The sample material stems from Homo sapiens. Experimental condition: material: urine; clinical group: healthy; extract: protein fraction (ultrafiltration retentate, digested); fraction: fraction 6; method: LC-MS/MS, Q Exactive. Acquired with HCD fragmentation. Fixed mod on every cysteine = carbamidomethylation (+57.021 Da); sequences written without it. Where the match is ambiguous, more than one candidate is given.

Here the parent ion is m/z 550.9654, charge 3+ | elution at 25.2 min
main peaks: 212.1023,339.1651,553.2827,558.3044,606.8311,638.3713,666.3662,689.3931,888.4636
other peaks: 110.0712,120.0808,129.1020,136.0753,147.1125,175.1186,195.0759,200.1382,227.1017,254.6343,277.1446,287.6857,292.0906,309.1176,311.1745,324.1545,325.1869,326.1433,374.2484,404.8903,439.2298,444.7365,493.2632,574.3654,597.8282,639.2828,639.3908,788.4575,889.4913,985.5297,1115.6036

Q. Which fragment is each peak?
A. {"374.2484": "y3", "574.3654": "y5", "287.6857": "y5^2+", "689.3931": "y6", "788.4575": "y7", "889.4913": "y8", "1115.6036": "y10", "558.3044": "y10^2+", "606.8311": "y11^2+", "212.1023": "b2", "326.1433": "b3", "439.2298": "b4", "597.8282": "y11-H2O^2+", "195.0759": "b2-NH3", "309.1176": "b3-NH3", "325.1869": "internal PNL"}

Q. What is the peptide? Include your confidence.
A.
- NPNLPPETVDSLKNI - probable

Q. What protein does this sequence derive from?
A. Apolipoprotein D (APOD, P05090), residues 152 to 166.

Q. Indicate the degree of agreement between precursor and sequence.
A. The calculated m/z comes out at 550.9614, for an error of +7.2 ppm.